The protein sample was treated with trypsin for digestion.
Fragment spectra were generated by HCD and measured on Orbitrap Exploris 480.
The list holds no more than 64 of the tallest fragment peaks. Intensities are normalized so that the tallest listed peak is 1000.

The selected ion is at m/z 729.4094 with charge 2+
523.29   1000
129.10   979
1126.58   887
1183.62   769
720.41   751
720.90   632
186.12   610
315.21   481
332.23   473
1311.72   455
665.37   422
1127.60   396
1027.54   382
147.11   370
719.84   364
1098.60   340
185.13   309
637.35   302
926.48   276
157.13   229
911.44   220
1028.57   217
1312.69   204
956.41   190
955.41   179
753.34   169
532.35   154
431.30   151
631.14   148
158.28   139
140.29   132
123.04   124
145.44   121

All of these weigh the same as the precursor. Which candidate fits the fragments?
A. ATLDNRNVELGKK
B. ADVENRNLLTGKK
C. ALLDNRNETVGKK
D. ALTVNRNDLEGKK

C, sequence ALLDNRNETVGKK.

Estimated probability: 0.99
Assigned peaks:
y1: 147.11
y3: 332.23
y4: 431.30
y5: 532.35
y9++: 523.29
y11++: 637.35
b2: 185.13
b8: 926.48
b9: 1027.54
b10: 1126.58
b11: 1183.62
b12: 1311.72
y1-H2O: 129.10
y3-NH3: 315.21
y9-NH3: 1028.57
b6-H2O: 665.37
a2: 157.13
a10: 1098.60
prec-H2O++: 720.41
prec-NH3++: 720.90
int GK: 186.12